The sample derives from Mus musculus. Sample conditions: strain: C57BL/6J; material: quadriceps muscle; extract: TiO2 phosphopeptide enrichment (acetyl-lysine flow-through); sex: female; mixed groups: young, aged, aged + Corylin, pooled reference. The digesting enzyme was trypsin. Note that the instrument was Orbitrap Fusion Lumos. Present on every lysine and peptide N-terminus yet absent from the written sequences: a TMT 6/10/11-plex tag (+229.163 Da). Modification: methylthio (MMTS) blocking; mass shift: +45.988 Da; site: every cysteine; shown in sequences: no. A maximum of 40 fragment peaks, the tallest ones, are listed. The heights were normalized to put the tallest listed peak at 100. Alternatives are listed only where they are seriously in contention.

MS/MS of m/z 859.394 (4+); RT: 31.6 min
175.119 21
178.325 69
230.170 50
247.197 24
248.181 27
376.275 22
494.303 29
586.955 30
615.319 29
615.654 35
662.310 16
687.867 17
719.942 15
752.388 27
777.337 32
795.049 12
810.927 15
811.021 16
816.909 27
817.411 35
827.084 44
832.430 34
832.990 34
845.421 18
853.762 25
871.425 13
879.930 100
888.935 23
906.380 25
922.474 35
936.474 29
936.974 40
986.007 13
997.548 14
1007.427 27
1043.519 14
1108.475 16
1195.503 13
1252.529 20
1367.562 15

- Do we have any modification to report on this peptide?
  Yes, the peptide carries phosphorylation on S11.

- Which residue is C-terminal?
  R, that is, arginine.

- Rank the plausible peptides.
  KREDEEEEEGS(ph)IVNGSTTEDEEQTR (prob. 99%)

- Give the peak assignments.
  175.119 y1; 662.310 y5; 777.337 y6; 906.380 y7; 1007.427 y8; 1108.475 y9; 1195.503 y10; 1252.529 y11; 494.303 b4++; 687.867 b7++; 752.388 b8++; 816.909 b9++; 845.421 b10++; 879.930 b11-H3PO4++; 936.474 b12-H3PO4++; 986.007 b13-H3PO4++; 230.170 intact tag; 817.411 b9++ isotope; 936.974 b12-H3PO4++ isotope

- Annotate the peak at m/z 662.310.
  The annotation at m/z 662.310 is y5, which stands for the last 5 residues (EEQTR), charge 1+.

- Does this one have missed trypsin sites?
  Cleavage was missed after K1 and R2, for a total of 2.

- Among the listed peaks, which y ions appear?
  y1, y5, y6, y7, y8, y9, y10 and y11.

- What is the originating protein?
  Nexilin (Nexn, Q7TPW1), residues 485 to 509.